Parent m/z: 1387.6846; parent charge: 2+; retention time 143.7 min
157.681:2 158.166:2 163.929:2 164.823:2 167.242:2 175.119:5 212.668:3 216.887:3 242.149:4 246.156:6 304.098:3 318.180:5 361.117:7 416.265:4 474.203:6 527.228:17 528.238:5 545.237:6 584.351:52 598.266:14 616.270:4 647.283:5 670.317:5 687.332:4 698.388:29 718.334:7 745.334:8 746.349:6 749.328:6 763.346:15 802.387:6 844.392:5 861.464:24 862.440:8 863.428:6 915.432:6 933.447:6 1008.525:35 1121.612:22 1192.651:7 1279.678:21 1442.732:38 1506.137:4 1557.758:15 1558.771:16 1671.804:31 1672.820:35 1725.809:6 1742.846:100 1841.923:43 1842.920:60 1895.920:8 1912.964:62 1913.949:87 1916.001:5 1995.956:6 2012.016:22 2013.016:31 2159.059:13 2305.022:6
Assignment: ALGMGDAFVAVANDYSAIFYNPAGLAR (confident)
Error: +0.5 ppm
Intensity explained: 81%
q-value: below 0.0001
Peak identities:
| m/z | ion |
|---|---|
| 175.12 | y1 +R |
| 246.16 | y2 +A |
| 416.27 | y4 +GL |
| 584.35 | y6 +PA |
| 698.39 | y7 +N |
| 861.46 | y8 +Y |
| 1008.53 | y9 +F |
| 1121.61 | y10 +I |
| 1192.65 | y11 +A |
| 1279.68 | y12 +S |
| 1442.73 | y13 +Y |
| 1557.76 | y14 +D |
| 1671.80 | y15 +N |
| 1742.85 | y16 +A |
| 1841.92 | y17 +V |
| 1912.96 | y18 +A |
| 2012.02 | y19 +V |
| 2159.06 | y20 +F |
| 242.15 | b3 +ALG |
| 545.24 | b6 +MGD |
| 616.27 | b7 +A |
| 763.35 | b8 +F |
| 933.45 | b10 +VA |
| 1725.81 | y16-NH3 |
| 863.43 | y16-NH3^2 |
| 527.23 | b6-H2O |
| 598.27 | b7-H2O |
| 745.33 | b8-H2O |
| 844.39 | b9-H2O |
| 915.43 | b10-H2O |
| 1895.92 | b19-H2O |
| 304.10 | int. MGD |
| 318.18 | int. AFV |
| 361.12 | int. GMGD |
| 1558.77 | y14 M+1 |
| 1672.82 | y15 M+1 |
| 1842.92 | y17 M+1 |
| 2013.02 | y19 M+1 |

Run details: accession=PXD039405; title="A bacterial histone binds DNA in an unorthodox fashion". Sample details: organism: Bdellovibrio bacteriovorus; material: cells; extract: whole cell extract; method: Q Exactive, HCD, 120 min gradient. Peptides were generated by digestion with trypsin. Fragmentation mode: HCD.